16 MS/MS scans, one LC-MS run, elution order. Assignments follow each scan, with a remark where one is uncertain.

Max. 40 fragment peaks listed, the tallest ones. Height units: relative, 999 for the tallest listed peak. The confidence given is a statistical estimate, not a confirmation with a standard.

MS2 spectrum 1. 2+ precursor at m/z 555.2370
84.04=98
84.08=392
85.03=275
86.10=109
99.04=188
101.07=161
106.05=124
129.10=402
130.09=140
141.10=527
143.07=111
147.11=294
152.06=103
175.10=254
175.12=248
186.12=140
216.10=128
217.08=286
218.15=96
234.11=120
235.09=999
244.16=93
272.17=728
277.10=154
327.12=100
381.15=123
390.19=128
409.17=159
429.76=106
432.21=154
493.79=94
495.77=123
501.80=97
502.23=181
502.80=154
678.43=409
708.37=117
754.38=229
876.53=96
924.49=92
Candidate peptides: unknown
Measured neutral mass: 1108.459 Da

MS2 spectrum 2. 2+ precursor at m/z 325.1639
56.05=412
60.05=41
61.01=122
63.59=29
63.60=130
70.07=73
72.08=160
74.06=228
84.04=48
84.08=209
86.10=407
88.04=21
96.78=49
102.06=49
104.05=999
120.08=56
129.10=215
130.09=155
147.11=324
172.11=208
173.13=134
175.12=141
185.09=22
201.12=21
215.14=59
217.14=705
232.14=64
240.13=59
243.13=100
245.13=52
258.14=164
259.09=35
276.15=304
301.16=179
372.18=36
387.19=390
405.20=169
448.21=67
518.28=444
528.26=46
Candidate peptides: no peptide assigned
Measured neutral mass: 648.313 Da

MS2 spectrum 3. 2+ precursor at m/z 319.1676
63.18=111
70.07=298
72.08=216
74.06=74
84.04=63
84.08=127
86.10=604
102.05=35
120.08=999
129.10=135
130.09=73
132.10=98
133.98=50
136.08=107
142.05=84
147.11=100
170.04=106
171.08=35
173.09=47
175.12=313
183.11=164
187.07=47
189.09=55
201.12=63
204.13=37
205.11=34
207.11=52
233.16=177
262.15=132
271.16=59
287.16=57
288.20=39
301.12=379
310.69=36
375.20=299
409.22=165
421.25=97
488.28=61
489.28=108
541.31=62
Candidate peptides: no peptide assigned
Measured neutral mass: 636.321 Da

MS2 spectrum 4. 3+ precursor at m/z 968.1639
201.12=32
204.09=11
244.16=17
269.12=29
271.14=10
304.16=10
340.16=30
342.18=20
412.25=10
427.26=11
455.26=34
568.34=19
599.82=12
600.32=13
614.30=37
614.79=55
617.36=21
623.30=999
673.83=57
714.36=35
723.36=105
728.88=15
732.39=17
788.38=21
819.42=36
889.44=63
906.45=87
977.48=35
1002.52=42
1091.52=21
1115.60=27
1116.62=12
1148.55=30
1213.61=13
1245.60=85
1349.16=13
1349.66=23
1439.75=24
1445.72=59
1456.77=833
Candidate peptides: no reliable match
Measured neutral mass: 2901.470 Da

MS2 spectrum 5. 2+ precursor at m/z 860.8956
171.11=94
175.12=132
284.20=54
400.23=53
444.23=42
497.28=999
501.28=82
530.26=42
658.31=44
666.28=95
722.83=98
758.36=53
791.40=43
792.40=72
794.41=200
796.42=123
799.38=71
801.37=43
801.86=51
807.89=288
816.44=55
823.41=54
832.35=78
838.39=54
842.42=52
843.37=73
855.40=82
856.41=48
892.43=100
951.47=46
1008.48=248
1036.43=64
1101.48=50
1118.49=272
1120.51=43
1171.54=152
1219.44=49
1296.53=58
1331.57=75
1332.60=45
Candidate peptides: not identified
Measured neutral mass: 1719.777 Da

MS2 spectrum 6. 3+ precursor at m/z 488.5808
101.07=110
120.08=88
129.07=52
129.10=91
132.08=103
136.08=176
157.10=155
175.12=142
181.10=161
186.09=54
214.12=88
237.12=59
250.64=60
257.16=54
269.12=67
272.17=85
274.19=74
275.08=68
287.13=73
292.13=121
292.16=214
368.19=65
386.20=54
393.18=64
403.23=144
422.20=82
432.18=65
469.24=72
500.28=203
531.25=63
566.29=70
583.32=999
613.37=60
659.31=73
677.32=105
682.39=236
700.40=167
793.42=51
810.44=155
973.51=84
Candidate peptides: no peptide assigned
Measured neutral mass: 1462.721 Da

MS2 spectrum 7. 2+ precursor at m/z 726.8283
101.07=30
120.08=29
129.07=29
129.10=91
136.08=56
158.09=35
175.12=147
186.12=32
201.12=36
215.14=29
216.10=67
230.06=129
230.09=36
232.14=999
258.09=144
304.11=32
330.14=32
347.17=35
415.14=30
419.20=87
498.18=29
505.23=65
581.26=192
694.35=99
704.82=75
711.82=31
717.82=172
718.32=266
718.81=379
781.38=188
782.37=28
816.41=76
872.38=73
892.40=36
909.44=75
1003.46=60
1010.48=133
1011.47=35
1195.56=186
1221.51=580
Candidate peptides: not identified
Measured neutral mass: 1451.642 Da

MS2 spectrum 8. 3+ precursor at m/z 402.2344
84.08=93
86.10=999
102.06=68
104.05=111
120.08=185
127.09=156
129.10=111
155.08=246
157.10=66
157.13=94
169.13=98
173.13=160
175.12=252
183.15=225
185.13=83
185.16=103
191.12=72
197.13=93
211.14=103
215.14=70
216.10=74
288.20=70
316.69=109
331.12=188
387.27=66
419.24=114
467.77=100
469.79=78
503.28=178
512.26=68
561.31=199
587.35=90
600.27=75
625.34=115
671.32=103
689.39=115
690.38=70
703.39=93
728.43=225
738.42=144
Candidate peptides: none found
Measured neutral mass: 1203.681 Da

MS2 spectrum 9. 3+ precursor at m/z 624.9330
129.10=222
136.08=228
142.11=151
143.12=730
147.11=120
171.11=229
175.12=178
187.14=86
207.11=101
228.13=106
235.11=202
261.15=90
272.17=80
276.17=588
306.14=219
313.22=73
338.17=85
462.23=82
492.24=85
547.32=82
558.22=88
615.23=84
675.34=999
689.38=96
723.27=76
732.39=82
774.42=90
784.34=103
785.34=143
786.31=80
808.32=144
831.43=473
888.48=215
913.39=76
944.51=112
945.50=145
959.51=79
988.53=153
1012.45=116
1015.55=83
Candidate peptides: not identified
Measured neutral mass: 1871.777 Da

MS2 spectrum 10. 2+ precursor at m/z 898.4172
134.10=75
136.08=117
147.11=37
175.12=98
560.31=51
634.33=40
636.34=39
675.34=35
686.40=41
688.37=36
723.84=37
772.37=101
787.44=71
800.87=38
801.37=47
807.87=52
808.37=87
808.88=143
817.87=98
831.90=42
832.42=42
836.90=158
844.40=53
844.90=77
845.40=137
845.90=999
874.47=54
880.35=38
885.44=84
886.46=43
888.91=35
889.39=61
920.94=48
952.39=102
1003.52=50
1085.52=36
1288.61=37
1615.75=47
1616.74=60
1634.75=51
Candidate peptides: unassigned
Measured neutral mass: 1794.820 Da

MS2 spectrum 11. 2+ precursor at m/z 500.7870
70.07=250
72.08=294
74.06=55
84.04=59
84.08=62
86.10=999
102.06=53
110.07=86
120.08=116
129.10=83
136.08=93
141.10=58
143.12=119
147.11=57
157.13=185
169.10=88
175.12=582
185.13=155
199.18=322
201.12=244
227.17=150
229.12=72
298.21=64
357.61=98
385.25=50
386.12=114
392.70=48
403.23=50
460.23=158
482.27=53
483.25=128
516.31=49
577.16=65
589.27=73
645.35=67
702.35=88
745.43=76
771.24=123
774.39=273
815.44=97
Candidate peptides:
- IEILEDLR (0.15)
- IIELEDLR (0.10)
Measured neutral mass: 999.559 Da
Interpreted peaks (top candidate): imm(E-18) (84.04); imm(L/I) (86.10); imm(E) (102.06); y(1) (175.12); y(3) (403.23); y(5) (645.35)

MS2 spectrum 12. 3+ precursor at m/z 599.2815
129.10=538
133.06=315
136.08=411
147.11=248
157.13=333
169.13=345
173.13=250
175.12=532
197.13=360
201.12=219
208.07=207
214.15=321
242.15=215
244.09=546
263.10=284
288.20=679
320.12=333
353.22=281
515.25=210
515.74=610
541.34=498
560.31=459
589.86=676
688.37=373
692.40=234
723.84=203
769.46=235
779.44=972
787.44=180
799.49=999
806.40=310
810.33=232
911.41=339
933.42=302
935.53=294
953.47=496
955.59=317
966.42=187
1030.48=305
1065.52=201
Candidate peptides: no reliable match
Measured neutral mass: 1794.823 Da

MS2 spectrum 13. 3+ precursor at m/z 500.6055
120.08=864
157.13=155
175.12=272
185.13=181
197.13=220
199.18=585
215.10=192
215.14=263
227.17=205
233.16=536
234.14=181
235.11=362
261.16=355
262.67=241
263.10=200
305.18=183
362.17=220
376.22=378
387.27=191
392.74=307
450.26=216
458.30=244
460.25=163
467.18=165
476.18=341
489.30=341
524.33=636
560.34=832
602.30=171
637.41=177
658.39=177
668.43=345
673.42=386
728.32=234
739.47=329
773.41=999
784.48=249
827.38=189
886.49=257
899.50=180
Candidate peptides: no peptide assigned
Measured neutral mass: 1498.795 Da

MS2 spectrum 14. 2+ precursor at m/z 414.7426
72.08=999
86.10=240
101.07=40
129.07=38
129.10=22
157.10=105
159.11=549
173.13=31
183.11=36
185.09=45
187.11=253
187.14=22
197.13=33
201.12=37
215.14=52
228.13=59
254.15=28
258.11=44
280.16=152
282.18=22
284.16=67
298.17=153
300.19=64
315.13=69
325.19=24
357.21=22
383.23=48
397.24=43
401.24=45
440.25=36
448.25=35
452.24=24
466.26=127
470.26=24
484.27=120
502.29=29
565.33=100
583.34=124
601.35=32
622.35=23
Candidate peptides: unknown
Measured neutral mass: 827.471 Da

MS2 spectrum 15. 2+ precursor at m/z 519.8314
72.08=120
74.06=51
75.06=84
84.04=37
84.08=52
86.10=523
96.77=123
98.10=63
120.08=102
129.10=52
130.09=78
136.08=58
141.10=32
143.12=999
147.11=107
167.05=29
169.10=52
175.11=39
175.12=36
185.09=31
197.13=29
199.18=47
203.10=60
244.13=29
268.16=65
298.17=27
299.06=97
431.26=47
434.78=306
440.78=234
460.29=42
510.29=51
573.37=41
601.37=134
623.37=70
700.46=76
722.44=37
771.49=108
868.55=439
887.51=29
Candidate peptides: unidentified
Measured neutral mass: 1037.648 Da

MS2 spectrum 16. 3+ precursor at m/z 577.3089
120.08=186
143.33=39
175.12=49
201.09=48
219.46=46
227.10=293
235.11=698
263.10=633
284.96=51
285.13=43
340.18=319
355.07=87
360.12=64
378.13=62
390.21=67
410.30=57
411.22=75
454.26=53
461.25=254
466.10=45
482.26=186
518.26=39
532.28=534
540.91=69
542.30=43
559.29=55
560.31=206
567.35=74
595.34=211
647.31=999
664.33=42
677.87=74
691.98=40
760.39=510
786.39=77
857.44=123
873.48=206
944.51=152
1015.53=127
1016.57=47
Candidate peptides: unidentified
Measured neutral mass: 1728.905 Da

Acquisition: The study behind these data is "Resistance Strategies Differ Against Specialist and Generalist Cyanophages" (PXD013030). Sample details: organism: Synechococcus; treatment: cyanophage infection. The digesting enzyme was trypsin. Acquired on Q Exactive with HCD.